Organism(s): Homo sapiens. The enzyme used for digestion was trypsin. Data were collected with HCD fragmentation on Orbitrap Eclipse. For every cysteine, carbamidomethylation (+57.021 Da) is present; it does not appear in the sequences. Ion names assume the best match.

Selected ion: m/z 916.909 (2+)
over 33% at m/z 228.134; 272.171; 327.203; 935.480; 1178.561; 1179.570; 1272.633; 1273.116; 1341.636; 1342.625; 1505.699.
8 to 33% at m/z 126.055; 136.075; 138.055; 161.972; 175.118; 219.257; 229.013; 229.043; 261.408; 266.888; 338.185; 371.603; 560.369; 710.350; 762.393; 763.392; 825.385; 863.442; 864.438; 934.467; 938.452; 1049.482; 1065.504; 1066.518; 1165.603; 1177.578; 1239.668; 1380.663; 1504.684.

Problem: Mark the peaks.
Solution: 175.118 y1 +R; 338.185 y2 +Y; 710.350 y6; 825.385 y7 +D; 938.452 y8 +L; 1066.518 y9 +Q; 1165.603 y10 +V; 1380.663 y12 +NT; 1049.482 y9-17; 136.075 imm. Y

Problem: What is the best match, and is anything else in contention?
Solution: EYCNTVQLDSGIDYR
Confidence in the match: high

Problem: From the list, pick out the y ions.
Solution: y1, y2, y6, y7, y8, y9, y10 and y12.

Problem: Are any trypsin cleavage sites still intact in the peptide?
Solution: The peptide contains none.

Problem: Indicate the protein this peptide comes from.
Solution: AFG1-like ATPase (AFG1L, Q8WV93), residues 270 to 284.